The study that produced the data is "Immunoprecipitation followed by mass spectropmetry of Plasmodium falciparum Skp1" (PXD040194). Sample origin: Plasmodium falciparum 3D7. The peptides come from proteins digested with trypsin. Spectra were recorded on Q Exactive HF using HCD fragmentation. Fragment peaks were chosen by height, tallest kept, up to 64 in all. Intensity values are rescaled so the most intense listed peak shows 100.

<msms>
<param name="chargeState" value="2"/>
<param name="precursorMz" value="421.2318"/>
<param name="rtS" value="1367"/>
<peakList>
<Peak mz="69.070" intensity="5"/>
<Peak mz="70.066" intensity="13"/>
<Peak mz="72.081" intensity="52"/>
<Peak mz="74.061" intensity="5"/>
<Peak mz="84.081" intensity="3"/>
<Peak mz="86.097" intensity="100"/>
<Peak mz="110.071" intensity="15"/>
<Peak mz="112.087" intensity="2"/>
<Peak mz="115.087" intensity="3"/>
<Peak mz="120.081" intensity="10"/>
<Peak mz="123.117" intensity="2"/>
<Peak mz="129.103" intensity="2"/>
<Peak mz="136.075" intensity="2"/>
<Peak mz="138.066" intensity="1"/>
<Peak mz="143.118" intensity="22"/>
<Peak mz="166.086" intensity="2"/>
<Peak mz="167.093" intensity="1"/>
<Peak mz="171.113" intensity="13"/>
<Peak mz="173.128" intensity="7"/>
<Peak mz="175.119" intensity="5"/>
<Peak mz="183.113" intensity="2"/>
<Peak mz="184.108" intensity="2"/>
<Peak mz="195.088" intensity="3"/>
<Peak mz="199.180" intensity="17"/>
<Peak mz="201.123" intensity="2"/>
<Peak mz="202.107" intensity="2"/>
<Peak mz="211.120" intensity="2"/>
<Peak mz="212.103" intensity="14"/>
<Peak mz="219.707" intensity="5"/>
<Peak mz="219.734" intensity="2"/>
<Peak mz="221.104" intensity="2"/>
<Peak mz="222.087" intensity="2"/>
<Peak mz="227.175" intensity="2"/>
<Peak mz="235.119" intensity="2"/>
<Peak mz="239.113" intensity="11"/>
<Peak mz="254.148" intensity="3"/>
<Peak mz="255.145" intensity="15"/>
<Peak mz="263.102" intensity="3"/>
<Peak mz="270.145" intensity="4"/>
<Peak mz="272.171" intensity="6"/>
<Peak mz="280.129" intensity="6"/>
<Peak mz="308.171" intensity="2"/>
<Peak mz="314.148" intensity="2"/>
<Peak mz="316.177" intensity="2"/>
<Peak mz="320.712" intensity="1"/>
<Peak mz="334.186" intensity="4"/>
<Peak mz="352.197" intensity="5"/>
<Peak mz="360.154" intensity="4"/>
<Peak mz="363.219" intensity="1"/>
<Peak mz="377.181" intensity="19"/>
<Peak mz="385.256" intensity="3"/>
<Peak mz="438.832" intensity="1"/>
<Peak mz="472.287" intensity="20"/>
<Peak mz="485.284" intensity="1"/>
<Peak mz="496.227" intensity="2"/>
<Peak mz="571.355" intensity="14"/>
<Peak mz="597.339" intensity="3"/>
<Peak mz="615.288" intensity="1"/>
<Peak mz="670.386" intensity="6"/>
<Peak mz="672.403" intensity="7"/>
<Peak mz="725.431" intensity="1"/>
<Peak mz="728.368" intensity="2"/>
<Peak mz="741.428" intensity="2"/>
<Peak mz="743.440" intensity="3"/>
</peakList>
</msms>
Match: IITHPNF
Assignment confidence: about even
Ions assigned: [(86.097, "imm L/I"), (377.181, "y3"), (199.180, "a2"), (110.071, "imm H"), (212.103, "int(PN)"), (70.066, "imm P"), (239.113, "int(TH)"), (120.081, "imm F"), (280.129, "y2"), (352.197, "int(ITH)"), (74.061, "imm T"), (334.186, "int(ITH-H2O)"), (360.154, "y3-NH3"), (263.102, "y2-NH3"), (235.119, "int(HP)"), (184.108, "int(PN-CO)"), (496.227, "y4-H2O"), (221.104, "int(TH-H2O)"), (166.086, "y1"), (728.368, "y6"), (211.120, "int(TH-CO)"), (227.175, "b2"), (615.288, "y5")]